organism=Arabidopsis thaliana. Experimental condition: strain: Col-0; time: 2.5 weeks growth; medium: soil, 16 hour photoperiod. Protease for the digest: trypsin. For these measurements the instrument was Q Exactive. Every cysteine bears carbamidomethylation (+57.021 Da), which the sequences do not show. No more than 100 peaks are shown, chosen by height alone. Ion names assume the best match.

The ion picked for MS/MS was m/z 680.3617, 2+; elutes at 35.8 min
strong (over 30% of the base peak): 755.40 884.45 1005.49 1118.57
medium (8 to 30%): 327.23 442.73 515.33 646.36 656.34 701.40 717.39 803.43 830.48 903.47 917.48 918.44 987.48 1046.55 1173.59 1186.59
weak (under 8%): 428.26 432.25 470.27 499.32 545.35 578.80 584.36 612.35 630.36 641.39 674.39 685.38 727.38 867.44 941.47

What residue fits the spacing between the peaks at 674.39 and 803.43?
The gap is 129.04, which matches glutamate (E), residue mass 129.04.

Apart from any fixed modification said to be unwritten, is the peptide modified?
No, there is none to report.

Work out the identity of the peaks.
[(432.25, "y4"), (545.35, "y5"), (674.39, "y6"), (803.43, "y7"), (918.44, "y8"), (1005.49, "y9"), (1118.57, "y10"), (987.48, "y9-H2O")]

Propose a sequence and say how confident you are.
1. AGLISDEEISGLR [firm, 99%]
Apparently also in the isolation window: ALQESLASELAAR, 2+, precursor 679.87. Ions: y6 646.36, y7 717.39, y8 830.48, y10 1046.55